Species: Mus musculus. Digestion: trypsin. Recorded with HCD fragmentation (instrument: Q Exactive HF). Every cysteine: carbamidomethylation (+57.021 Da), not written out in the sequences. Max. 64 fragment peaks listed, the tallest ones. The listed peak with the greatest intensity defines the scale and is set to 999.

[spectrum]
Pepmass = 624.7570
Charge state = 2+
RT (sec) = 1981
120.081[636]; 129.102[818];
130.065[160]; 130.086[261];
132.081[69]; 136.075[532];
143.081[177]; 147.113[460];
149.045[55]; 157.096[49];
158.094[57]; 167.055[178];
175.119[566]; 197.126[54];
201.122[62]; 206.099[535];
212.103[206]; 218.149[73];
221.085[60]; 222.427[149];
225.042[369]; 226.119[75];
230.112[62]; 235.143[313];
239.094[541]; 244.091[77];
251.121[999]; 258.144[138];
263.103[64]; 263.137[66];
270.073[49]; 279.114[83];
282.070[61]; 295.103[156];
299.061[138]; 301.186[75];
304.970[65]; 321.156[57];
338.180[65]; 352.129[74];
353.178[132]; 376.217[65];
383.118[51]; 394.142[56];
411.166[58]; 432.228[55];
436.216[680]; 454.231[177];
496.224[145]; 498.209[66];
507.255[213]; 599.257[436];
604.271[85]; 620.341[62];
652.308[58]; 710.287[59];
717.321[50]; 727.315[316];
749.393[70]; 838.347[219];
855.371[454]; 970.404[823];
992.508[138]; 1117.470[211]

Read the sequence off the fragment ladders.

The precursor is at m/z 624.7570, its charge is 2+, and its neutral mass is 1247.499 Da.

y-ion series, C-terminus onward, starting at 19.018 (water plus a proton):
y1 175.119: +156.101 = R
y2 338.180: +163.061 = Y
y3 498.209: +160.029 = C(+57.02)
y4 599.257: +101.048 = T
y5 727.315: +128.058 = Q
y6 855.371: +128.056 = Q
y7 970.404: +115.033 = D
y8 1117.470: +147.066 = F
What is left from the last y ion to MH+: 131.04 = M

b-ion ladder, read starting at the N-terminus, from a single proton (1.007):
b2 279.114: +278.107 = a gap that fits D + Y, or F + M (order open)
b3 394.142: +115.028 = D

The matching peptide is MFDQQTCYR; 1247.506 Da is its calculated mass.

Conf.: 0.99
Peak identities: {"imm F": 120.081, "imm Y": 136.075, "y1-NH3": 158.094, "y1": 175.119, "internal-QT-H2O": 212.103, "internal-QT": 230.112, "internal-DQ": 244.091, "a2": 251.121, "internal-FD": 263.103, "b2": 279.114, "y2-NH3": 321.156, "y2": 338.180, "b3": 394.142, "y3": 498.209, "y4": 599.257, "y5-NH3": 710.287, "y5": 727.315, "y6-NH3": 838.347, "y6": 855.371, "y7": 970.404, "y8": 1117.470}
Probable second peptide in the scan: AALDKELMTQK, charge 2, m/z 624.33; its peaks: b2 143.081, y1 147.113, y3 376.217, y4 507.255, y5 620.341, y8 992.508